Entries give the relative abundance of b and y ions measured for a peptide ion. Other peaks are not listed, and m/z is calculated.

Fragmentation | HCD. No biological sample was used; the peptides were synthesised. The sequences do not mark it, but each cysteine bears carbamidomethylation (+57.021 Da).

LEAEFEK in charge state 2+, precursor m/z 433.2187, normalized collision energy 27
147.1128 = 6 <y1>
243.1339 = 36 <b2>
276.1554 = 8 <y2>
312.1554 = 1 <y5 2+>
314.1711 = 2 <b3>
376.6767 = 1 <y6 2+>
423.2238 = 17 <y3>
443.2137 = 1 <b4>
552.2664 = 8 <y4>
590.2820 = 1 <b5>
623.3035 = 100 <y5>
752.3461 = 50 <y6>

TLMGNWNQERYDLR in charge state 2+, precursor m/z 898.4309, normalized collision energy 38
175.1190 = 23 <y1>
215.1390 = 13 <b2>
288.2030 = 100 <y2>
517.2439 = 2 <b5>
566.2933 = 3 <y4>
697.3195 = 2 <b11 2+>
697.3340 = 2 <y10 2+>
847.9070 = 2 <y13 2+>
945.4247 = 2 <b8>
1230.5684 = 2 <b10>
1508.6587 = 30 <b12>

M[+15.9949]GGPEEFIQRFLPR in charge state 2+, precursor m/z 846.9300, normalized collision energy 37
175.1190 = 45 <y1>
205.0641 = 23 <b2>
262.0856 = 9 <b3>
272.1717 = 74 <y2>
385.2558 = 22 <y3>
465.2876 = 9 <y7 2+>
532.3242 = 37 <y4>
538.8218 = 56 <y8 2+>
581.2715 = 5 <b10 2+>
603.3431 = 59 <y9 2+>
688.4253 = 3 <y5>
716.3908 = 22 <y11 2+>
744.9016 = 37 <y12 2+>
773.4122 = 100 <y13 2+>
816.4839 = 5 <y6>
929.5679 = 5 <y7>
1076.6364 = 5 <y8>
1205.6790 = 5 <y9>

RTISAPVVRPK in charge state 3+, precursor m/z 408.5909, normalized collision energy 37
147.1128 = 3 <y1>
229.6397 = 1 <b4 2+>
244.1656 = 20 <y2>
250.1712 = 1 <y4 2+>
258.1561 = 11 <b2>
299.7054 = 1 <y5 2+>
313.6847 = 1 <b6 2+>
348.2318 = 16 <y6 2+>
371.2401 = 47 <b3>
400.2667 = 13 <y3>
458.2722 = 63 <b4>
490.8036 = 1 <b9 2+>
499.3351 = 100 <y4>
529.3093 = 99 <b5>
598.4035 = 81 <y5>
626.3621 = 1 <b6>
695.4563 = 54 <y6>
725.4304 = 2 <b7>
766.4934 = 2 <y7>
853.5254 = 1 <y8>